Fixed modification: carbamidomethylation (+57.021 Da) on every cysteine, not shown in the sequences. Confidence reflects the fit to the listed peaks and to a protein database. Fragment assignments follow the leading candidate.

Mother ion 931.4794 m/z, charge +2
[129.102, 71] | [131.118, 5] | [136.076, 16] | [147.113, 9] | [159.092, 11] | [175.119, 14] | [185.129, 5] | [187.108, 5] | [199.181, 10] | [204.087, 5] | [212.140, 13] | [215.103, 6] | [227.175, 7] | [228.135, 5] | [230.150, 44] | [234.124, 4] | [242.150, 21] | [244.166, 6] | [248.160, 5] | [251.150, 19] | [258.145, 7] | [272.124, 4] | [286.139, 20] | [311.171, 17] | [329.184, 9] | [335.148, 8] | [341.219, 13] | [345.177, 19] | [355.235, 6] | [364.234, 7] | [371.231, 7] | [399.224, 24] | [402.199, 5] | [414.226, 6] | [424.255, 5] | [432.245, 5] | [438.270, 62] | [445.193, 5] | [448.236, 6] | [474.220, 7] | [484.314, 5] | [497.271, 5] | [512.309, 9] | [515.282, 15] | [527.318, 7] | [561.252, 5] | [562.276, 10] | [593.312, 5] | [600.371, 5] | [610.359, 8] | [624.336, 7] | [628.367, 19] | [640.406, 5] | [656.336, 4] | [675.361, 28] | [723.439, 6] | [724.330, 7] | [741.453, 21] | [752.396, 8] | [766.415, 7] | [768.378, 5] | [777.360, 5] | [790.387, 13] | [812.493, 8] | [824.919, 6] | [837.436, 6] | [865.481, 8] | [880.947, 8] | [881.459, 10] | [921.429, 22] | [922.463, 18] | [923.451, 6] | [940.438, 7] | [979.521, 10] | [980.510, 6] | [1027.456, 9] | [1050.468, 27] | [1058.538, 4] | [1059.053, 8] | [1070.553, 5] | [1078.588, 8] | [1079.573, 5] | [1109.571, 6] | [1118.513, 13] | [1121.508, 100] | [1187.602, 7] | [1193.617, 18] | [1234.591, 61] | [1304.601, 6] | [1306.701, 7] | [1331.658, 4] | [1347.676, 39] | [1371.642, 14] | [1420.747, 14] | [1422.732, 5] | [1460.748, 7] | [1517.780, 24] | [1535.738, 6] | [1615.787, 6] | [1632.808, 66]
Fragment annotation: 175.119: y(1), 335.148: y(2), 448.236: y(3), 562.276: y(4), 675.361: y(5), 790.387: y(6), 921.429: y(7), 1050.468: y(8), 1121.508: y(9), 561.252: y(9)^2, 1234.591: y(10), 1347.676: y(11), 1460.748: y(12), 1517.780: y(13), 1632.808: y(14), 880.947: y(15)^2, 230.150: b(2), 345.177: b(3), 402.199: b(4), 515.282: b(5), 628.367: b(6), 741.453: b(7), 812.493: b(8), 1187.602: b(11), 1615.787: y(14)-17, 212.140: b(2)-18, 497.271: b(5)-18, 610.359: b(6)-18, 723.439: b(7)-18, 600.371: a(6), 185.129: internal IA, 199.181: internal LL-28, 227.175: internal LL, 228.135: internal LN, 286.139: internal N(+0.98)GL, 341.219: internal LNL, 399.224: internal N(+0.98)GLL
Candidate: TKN(+0.98)GLLIAEMDLNLCR (99%)
Modified residues: deamidation on N3; Molecular formula: C78H136N22O26S2; Calculated monoisotopic mass: 1860.9438 Da; Precursor error: +0.3 ppm; Explained intensity: 53%; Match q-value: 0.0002; Taxon: Psylliodes chrysocephalus; Observed mass: 1860.944 Da

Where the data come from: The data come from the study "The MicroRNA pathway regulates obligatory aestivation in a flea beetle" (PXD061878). The sample was sourced from Psylliodes chrysocephalus. Sample conditions: material: whole body, adult females (pool of 4). The peptides come from proteins digested with trypsin. These are HCD spectra acquired on Q Exactive.